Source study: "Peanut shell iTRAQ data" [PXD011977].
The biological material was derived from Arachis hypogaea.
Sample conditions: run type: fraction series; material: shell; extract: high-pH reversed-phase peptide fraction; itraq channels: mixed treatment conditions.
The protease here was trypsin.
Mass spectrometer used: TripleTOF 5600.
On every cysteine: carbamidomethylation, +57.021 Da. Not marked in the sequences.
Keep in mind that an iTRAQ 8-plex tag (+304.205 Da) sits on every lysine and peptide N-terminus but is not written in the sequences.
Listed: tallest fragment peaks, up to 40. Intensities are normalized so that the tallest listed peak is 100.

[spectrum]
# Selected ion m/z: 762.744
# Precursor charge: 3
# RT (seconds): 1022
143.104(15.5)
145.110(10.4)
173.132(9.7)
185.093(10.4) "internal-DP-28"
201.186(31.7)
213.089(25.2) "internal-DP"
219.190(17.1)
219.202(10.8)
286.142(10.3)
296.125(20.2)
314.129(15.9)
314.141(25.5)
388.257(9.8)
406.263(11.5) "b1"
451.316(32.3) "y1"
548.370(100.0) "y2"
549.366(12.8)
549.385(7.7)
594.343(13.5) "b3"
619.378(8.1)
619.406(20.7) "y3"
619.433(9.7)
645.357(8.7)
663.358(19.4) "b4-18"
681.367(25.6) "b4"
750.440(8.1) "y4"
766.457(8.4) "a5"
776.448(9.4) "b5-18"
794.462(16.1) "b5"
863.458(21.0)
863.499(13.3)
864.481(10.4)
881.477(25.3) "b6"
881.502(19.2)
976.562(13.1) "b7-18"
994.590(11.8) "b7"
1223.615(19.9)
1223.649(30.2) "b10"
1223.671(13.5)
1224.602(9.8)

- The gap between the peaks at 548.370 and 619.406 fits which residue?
  A gap of 71.036 fits alanine (A), residue mass 71.037.

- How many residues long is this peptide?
  17 residues.

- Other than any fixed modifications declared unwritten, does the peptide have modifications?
  No, nothing to report.

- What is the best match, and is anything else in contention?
  TTSSISIGGDPDTMAPK
Est. probability: 0.99

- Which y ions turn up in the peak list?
  y1, y2, y3 and y4.

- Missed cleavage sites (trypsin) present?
  It has none.